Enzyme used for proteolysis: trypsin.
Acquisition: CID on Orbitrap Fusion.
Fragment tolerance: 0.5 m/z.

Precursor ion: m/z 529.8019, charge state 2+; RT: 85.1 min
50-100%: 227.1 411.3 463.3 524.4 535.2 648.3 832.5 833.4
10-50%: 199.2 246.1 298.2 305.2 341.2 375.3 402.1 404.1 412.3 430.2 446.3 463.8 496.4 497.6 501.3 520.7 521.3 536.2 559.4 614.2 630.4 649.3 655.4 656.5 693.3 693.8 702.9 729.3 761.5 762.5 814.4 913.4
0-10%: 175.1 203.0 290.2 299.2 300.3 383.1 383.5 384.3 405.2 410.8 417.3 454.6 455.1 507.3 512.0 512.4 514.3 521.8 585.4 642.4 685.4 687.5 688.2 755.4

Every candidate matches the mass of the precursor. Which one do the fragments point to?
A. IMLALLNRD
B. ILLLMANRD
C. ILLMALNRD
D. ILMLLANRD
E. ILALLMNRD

The answer is E, ILALLMNRD. b and y ions that find a matching peak: 6 for A, 6 for B, 6 for C, 6 for D and 12 for E.

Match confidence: 0.99
Labelled peaks:
199.2	a2
227.1	b2
290.2	y2
298.2	b3
404.1	y3
405.2	y3 iso1
411.3	b4
412.3	b4 iso1
463.3	b8²⁺
496.4	a5
507.3	b5-NH3
521.3	precursor-H2O²⁺
524.4	b5
535.2	y4
536.2	y4 iso1
648.3	y5
649.3	y5 iso1
655.4	b6
656.5	b6 iso1
761.5	y6
762.5	y6 iso1
814.4	y7-H2O
832.5	y7
833.4	y7 iso1